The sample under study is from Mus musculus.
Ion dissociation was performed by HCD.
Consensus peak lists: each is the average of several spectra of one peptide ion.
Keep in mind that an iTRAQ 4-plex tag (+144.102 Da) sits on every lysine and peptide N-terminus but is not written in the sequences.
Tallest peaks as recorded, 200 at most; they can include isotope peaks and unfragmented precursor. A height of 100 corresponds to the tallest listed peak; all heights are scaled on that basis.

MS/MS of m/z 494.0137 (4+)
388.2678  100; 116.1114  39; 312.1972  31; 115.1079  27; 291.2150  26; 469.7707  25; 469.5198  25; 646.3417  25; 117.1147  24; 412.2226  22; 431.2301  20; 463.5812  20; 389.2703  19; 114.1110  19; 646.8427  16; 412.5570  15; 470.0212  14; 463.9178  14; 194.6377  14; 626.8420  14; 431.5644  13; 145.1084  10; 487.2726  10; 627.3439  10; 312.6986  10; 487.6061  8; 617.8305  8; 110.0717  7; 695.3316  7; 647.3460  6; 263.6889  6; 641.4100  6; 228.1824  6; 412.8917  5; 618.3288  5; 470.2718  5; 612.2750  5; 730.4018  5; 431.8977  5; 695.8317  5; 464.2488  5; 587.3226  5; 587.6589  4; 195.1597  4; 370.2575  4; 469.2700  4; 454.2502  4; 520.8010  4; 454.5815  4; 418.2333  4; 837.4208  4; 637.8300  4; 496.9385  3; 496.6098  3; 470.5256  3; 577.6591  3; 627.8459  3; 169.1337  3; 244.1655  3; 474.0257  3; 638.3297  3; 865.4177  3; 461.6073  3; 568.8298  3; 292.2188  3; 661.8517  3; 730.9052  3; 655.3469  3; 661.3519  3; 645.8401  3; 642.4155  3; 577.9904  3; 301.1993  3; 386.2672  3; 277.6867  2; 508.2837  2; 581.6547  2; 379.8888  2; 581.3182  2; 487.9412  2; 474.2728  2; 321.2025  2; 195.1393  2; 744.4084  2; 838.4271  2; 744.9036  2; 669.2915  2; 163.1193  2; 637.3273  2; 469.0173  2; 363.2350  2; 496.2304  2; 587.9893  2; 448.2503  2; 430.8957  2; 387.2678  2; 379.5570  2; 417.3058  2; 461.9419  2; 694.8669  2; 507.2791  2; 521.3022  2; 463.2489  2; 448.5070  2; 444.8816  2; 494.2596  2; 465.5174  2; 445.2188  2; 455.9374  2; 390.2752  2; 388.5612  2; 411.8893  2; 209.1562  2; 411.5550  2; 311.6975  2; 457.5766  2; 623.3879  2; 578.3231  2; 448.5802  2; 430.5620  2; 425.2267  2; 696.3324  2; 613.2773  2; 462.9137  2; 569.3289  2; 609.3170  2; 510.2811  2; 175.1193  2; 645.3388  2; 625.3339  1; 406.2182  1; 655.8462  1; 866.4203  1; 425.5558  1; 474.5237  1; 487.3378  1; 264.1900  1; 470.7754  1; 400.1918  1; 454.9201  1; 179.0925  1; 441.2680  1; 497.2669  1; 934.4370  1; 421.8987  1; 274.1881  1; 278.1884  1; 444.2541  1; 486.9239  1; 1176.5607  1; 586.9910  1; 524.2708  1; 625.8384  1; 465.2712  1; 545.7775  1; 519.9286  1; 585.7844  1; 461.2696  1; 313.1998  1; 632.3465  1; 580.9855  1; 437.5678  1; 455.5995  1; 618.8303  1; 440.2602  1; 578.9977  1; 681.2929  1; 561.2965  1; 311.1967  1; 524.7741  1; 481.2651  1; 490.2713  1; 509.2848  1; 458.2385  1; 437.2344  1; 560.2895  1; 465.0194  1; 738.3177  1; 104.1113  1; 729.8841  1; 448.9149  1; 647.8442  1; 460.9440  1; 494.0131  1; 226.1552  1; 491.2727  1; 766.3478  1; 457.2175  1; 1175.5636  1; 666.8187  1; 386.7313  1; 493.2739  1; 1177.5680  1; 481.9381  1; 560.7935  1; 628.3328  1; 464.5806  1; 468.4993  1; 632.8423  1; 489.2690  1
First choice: KHS[Phospho]PDRQDGPVPK [99%]
Formula: C74[13C]9H138N24[15N]3O26P
Bond coverage: 9 of 12
Organism: Mus musculus
Order not fixed by the main ion series: P4-D5, R6-D8
Peaks accounted for:
- 291.2150: y(1)
- 388.2678: y(2)
- 194.6377: y(2) 2+
- 487.3378: y(3)
- 641.4100: y(5)
- 520.8010: y(8) 2+
- 626.8420: y(10) 2+
- 418.2333: y(10) 3+
- 417.3058: b(1)
- 209.1562: b(1) 2+
- 277.6867: b(2) 2+
- 666.8187: b(8) 2+
- 444.8816: b(8) 3+
- 695.3316: b(9) 2+
- 274.1881: y(1)-NH3
- 370.2575: y(2)-H2O
- 661.3519: y(11)-H3PO4 2+
- 729.8841: y(12)-H3PO4 2+
- 623.3879: b(3)-H3PO4
- 312.1972: b(3)-H3PO4 2+
- 617.8305: b(8)-H3PO4 2+
- 646.3417: b(9)-H3PO4 2+
- 694.8669: b(10)-H3PO4 2+
- 744.4084: b(11)-H3PO4 2+
- 469.5198: prec-H3PO4 4+
- 494.0131: prec 4+
- 400.1918: internal DRQ
- 457.2175: internal RQDG
- 612.2750: internal PDRQD
- 669.2915: internal PDRQDG
- 110.0717: immonium H
- 145.1084: whole tag
- 114.1110: tag reporter
- 115.1079: tag reporter
- 116.1114: tag reporter
- 117.1147: tag reporter
- 195.1393: y(2) 2+ isotope
- 278.1884: b(2) 2+ isotope
- 292.2188: y(1) isotope
- 312.6986: b(3)-H3PO4 2+ isotope
- 313.1998: b(3)-H3PO4 2+ 2nd isotope
- 389.2703: y(2) isotope
- 390.2752: y(2) 2nd isotope
- 445.2188: b(8) 3+ isotope
- 469.7707: prec-H3PO4 4+ isotope
- 470.0212: prec-H3PO4 4+ 2nd isotope
- 470.2718: prec-H3PO4 4+ 3rd isotope
- 494.2596: prec 4+ isotope
- 521.3022: y(8) 2+ isotope
- 613.2773: internal PDRQD isotope
- 618.3288: b(8)-H3PO4 2+ isotope
- 618.8303: b(8)-H3PO4 2+ 2nd isotope
- 627.3439: y(10) 2+ isotope
- 627.8459: y(10) 2+ 2nd isotope
- 642.4155: y(5) isotope
- 646.8427: b(9)-H3PO4 2+ isotope
- 647.3460: b(9)-H3PO4 2+ 2nd isotope
- 647.8442: b(9)-H3PO4 2+ 3rd isotope
- 661.8517: y(11)-H3PO4 2+ isotope
- 695.8317: b(9) 2+ isotope
- 696.3324: b(9) 2+ 2nd isotope
- 744.9036: b(11)-H3PO4 2+ isotope